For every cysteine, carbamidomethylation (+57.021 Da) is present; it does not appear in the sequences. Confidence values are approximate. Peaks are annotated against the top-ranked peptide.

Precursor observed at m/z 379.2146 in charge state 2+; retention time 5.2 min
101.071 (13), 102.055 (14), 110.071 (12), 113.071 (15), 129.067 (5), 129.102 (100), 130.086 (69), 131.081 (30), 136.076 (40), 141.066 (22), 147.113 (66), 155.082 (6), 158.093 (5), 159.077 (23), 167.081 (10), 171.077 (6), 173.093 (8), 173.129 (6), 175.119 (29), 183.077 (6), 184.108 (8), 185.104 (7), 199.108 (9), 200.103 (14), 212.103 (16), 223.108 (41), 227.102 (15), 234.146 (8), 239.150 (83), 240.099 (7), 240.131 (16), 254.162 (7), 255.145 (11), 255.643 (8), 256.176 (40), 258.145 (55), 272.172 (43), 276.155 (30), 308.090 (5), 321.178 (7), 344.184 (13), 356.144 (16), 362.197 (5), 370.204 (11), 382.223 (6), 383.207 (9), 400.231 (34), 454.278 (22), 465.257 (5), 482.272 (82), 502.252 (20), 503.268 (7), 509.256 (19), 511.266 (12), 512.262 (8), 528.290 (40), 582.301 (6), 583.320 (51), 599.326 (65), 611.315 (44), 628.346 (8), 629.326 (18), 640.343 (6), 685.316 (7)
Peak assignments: 175.12 [y1 +R], 272.17 [y2 +P], 159.08 [b2 +TG], 258.15 [b3 +V], 158.09 [y1-NH3], 254.16 [y2-H2O], 255.15 [y2-NH3], 482.27 [y4-H2O], 141.07 [b2-H2O], 131.08 [a2], 102.06 [Imm-E]
Peptide: TGVEVPR
Estimated probability: 80%
Close rivals: none

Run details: The study covers Homo sapiens and Mus musculus. The digesting enzyme was trypsin. The fragmentation method was HCD, and the measurements were made on Q Exactive.